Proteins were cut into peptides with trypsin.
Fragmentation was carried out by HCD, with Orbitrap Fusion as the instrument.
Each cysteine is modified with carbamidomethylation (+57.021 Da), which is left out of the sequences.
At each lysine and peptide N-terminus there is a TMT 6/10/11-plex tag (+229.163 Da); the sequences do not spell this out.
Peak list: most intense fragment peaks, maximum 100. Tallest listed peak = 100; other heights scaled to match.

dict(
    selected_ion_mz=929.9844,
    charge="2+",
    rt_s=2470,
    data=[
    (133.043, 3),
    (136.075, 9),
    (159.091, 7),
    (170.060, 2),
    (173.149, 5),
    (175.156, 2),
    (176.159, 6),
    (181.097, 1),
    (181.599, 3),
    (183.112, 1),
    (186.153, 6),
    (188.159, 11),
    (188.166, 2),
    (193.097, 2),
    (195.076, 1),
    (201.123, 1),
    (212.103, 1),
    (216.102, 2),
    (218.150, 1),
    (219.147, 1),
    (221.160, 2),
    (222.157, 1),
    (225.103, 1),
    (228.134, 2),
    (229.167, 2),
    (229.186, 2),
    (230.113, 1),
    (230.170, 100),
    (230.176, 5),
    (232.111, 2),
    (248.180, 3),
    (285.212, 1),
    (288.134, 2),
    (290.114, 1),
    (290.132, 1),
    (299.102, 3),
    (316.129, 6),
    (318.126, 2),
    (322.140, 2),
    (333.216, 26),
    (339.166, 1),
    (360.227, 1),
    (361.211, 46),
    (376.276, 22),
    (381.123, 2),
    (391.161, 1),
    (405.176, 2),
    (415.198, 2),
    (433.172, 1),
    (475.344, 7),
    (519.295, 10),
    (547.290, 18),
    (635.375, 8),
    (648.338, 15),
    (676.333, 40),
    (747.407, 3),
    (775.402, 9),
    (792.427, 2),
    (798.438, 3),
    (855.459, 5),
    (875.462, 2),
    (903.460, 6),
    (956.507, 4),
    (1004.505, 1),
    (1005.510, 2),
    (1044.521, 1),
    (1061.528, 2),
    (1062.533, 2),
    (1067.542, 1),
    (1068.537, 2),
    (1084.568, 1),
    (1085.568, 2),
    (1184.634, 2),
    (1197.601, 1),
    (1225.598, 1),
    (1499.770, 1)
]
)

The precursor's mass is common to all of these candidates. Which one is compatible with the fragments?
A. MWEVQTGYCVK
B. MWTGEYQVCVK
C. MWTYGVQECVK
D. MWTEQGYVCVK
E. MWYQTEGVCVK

Candidate A, MWEVQTGYCVK.

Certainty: firm
Ions assigned: 133.043 = Imm-C(cam); 136.075 = Imm-Y; 159.091 = Imm-W; 212.103 = internal QT-H2O; 228.134 = internal VQ; 230.113 = internal QT; 230.170 = intact tag; 288.134 = internal WE-CO; 316.129 = internal WE; 322.140 = internal TGY; 333.216 = a1; 361.211 = b1; 376.276 = y1; 381.123 = internal GYC; 415.198 = internal WEV; 475.344 = y2; 519.295 = a2; 547.290 = b2; 635.375 = y3; 648.338 = a3; 676.333 = b3; 747.407 = a4; 775.402 = b4; 798.438 = y4; 855.459 = y5; 875.462 = a5; 903.460 = b5; 956.507 = y6; 1004.505 = b6; 1061.528 = b7; 1067.542 = y7-NH3; 1068.537 = y7-NH3 isotope; 1084.568 = y7